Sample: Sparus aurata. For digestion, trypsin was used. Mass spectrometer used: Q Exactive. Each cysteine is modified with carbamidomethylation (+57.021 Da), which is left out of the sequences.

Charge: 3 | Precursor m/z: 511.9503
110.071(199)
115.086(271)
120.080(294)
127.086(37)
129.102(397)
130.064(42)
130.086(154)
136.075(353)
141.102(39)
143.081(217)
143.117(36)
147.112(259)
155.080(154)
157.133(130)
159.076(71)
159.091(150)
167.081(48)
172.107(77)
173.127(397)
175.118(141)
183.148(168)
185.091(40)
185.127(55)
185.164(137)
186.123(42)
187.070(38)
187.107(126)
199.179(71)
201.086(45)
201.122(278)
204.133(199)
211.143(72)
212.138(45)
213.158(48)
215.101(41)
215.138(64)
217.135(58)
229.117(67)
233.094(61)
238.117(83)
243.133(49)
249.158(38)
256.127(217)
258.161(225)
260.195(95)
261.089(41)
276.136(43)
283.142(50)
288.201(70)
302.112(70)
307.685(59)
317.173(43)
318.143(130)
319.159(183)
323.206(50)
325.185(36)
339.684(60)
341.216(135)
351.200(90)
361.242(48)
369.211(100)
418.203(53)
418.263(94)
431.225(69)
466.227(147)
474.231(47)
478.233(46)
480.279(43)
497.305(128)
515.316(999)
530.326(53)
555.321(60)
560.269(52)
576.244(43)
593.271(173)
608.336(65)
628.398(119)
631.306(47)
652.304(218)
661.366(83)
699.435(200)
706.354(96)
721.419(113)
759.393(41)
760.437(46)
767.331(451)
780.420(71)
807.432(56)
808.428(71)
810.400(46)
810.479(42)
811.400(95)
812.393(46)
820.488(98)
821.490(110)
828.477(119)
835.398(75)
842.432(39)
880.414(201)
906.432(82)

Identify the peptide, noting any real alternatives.
M(ox)KPGYLEALPGTLK
Estimated confidence: confident, 99%

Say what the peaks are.
- y1-H2O, 129.102
- y1-NH3, 130.086
- imm(Y), 136.075
- y1, 147.112
- y4-NH3^2, 201.122
- b2-CH4SO, 212.138
- internal PGT-H2O, 238.117
- y5-H2O^2, 249.158
- internal PGT, 256.127
- y5^2, 258.161
- y2, 260.195
- b2, 276.136
- internal PGY, 318.143
- y7-H2O^2, 341.216
- y3, 361.242
- internal LPGT, 369.211
- b7^2, 418.203
- y4, 418.263
- internal PGYL, 431.225
- y5-H2O, 497.305
- y5, 515.316
- internal PGYLE, 560.269
- b5-NH3, 576.244
- b5, 593.271
- y6, 628.398
- internal PGYLEA, 631.306
- y7, 699.435
- b6, 706.354
- y8, 828.477
- b7, 835.398
- b8-CH4SO, 842.432
- b8, 906.432